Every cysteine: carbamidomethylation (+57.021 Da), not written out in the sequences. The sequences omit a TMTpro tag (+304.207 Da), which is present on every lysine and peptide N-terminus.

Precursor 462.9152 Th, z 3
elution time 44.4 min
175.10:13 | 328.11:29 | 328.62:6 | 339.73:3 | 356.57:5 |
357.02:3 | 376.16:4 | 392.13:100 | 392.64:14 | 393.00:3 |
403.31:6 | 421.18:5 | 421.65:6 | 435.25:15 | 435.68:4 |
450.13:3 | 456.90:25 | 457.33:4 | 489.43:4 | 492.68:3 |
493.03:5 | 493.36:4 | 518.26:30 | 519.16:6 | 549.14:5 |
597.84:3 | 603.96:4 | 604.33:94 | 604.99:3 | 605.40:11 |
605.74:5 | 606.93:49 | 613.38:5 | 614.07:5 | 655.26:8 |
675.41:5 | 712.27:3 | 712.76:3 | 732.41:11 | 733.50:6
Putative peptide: AIDAGHDLDR
Reliability: more likely than not, 80%
Other contenders: ALDAGHDLDR [less likely, 20%]
I/L variants: identical fragment masses.
Precursor neutral mass: 1385.724 Da
Assignments, assuming the first:
175.10:13 [y1] | 328.11:29 [y5^2+] | 328.62:6 [unknown] | 339.73:3 [unknown] | 356.57:5 [y6^2+] |
357.02:3 [unknown] | 376.16:4 [b1] | 392.13:100 [y7^2+] | 392.64:14 [unknown] | 393.00:3 [unknown] |
403.31:6 [y3] | 421.18:5 [unknown] | 421.65:6 [unknown] | 435.25:15 [b6^2+] | 435.68:4 [unknown] |
450.13:3 [unknown] | 456.90:25 [prec-18^3+] | 457.33:4 [unknown] | 489.43:4 [b2] | 492.68:3 [unknown] |
493.03:5 [unknown] | 493.36:4 [unknown] | 518.26:30 [y4] | 519.16:6 [y4 13C] | 549.14:5 [unknown] |
597.84:3 [unknown] | 603.96:4 [unknown] | 604.33:94 [b3] | 604.99:3 [unknown] | 605.40:11 [unknown] |
605.74:5 [unknown] | 606.93:49 [b9^2+] | 613.38:5 [unknown] | 614.07:5 [unknown] | 655.26:8 [y5] |
675.41:5 [b4] | 712.27:3 [y6] | 712.76:3 [unknown] | 732.41:11 [b5] | 733.50:6 [b5 13C]

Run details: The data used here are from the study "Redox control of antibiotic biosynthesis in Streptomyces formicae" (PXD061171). Derived from Streptomyces formicae. Experimental condition: material: whole-cell biomass; medium: SFM agar; time: 5 days growth. Proteins were proteolysed with trypsin. Spectra from Orbitrap Eclipse, fragmentation method CID. Fragment tolerance: 0.5 m/z.